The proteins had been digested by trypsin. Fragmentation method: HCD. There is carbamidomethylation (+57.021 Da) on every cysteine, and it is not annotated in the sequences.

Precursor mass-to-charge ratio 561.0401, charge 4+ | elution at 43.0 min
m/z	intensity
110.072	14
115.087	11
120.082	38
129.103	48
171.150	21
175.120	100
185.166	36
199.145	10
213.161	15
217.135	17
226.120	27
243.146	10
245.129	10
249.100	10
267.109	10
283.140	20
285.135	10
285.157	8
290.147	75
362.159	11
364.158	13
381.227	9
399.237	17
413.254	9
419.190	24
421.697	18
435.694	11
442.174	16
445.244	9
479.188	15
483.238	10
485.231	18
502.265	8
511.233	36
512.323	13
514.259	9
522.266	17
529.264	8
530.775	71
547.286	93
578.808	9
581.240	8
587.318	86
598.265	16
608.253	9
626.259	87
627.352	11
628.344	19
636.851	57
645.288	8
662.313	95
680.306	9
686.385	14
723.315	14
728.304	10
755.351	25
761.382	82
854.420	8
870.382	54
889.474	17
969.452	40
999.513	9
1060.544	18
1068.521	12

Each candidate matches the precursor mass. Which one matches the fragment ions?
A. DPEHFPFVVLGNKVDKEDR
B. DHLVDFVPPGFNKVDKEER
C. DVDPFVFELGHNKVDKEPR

Best fit: A

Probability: 99%
Assignments:
m/z 110.072: immonium H
m/z 120.082: immonium F
m/z 171.150: int(VV-CO)
m/z 175.120: y1
m/z 185.166: int(VL-CO)
m/z 199.145: int(VV)
m/z 213.161: int(VL)
m/z 217.135: int(FP-CO)
m/z 243.146: int(NK)
m/z 245.129: int(FP)
m/z 249.100: int(EH-H2O)
m/z 267.109: int(EH)
m/z 285.135: int(HF)
m/z 285.157: int(LGN)
m/z 290.147: y2
m/z 362.159: b6²⁺
m/z 399.237: int(GNKV)
m/z 413.254: int(LGNK)
m/z 419.190: y3
m/z 435.694: b7²⁺
m/z 445.244: y7²⁺
m/z 479.188: b4
m/z 485.231: b8²⁺
m/z 502.265: y8²⁺
m/z 511.233: int(PEHF)
m/z 522.266: y9-NH3²⁺
m/z 530.775: y9²⁺
m/z 547.286: y4
m/z 578.808: y10-NH3²⁺
m/z 587.318: y10²⁺
m/z 598.265: a5
m/z 608.253: b5-H2O
m/z 626.259: b5
m/z 628.344: y11-NH3²⁺
m/z 636.851: y11²⁺
m/z 645.288: y5-NH3
m/z 662.313: y5
m/z 686.385: y12²⁺
m/z 723.315: b6
m/z 755.351: int(PEHFPF)
m/z 761.382: y6
m/z 870.382: b7
m/z 889.474: y7
m/z 969.452: b8
m/z 1060.544: y9
m/z 1068.521: b9